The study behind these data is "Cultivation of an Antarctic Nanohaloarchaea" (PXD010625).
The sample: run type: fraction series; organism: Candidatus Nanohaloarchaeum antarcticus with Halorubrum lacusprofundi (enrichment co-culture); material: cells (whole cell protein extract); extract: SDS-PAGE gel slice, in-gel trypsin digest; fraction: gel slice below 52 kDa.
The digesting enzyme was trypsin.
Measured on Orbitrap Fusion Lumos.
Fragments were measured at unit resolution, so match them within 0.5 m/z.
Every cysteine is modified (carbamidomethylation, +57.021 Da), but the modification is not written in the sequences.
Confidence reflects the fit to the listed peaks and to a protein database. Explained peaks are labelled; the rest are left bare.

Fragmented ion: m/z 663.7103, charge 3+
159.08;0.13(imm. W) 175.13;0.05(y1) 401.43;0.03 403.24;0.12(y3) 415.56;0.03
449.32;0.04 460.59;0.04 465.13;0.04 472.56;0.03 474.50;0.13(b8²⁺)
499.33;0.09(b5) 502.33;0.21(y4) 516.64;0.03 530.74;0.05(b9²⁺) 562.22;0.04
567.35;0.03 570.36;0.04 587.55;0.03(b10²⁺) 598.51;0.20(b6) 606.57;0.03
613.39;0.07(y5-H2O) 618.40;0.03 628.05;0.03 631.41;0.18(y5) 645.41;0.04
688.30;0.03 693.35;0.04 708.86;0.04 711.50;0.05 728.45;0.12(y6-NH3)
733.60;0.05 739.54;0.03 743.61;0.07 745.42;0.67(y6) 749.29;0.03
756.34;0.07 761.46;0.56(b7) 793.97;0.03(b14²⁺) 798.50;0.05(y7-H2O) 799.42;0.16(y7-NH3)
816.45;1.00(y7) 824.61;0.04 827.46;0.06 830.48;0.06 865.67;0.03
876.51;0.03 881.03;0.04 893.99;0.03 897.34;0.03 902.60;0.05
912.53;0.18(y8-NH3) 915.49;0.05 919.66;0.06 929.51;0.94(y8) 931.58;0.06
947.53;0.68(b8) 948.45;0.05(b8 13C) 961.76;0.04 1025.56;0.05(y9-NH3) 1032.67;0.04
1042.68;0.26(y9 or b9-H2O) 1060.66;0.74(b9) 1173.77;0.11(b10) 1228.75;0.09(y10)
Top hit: KALSVVYWLLANEVLDR
Probability correct: 99%
Theoretical neutral mass: 1988.1095 Da; Backbone bonds with an ion: 11 of 16; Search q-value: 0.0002; Neutral mass: 1988.109 Da